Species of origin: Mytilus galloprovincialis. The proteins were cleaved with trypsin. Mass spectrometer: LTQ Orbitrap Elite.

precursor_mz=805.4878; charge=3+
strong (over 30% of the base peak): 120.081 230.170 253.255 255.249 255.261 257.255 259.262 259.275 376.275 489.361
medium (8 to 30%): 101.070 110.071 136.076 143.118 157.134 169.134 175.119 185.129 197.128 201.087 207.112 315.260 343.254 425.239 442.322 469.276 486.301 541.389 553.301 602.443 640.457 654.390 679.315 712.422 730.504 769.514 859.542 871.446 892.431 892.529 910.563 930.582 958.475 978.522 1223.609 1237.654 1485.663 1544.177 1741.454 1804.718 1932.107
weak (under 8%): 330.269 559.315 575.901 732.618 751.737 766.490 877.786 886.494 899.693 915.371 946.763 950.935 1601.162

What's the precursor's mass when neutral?
2413.442 Da, obtained as 3 × (m/z − 1.00728).

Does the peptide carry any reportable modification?
Yes; a TMT 6/10/11-plex tag on K5 and a TMT 6/10/11-plex tag on K17.

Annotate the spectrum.
101.070 imm(Q); 136.076 imm(Y); 157.134 a(2); 185.129 b(2); 230.170 intact tag; 376.275 y(1); 489.361 y(2); 602.443 y(3); 730.504 y(4); 769.514 b(5); 859.542 y(5); 930.582 y(6)

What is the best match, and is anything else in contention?
IAVQK(+229.16)PVLDQYAEQLIK(+229.16)
How sure: 99%

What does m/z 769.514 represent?
Assignment for m/z 769.514: b(5), i.e. the first 5 residues (IAVQK), charge 1+.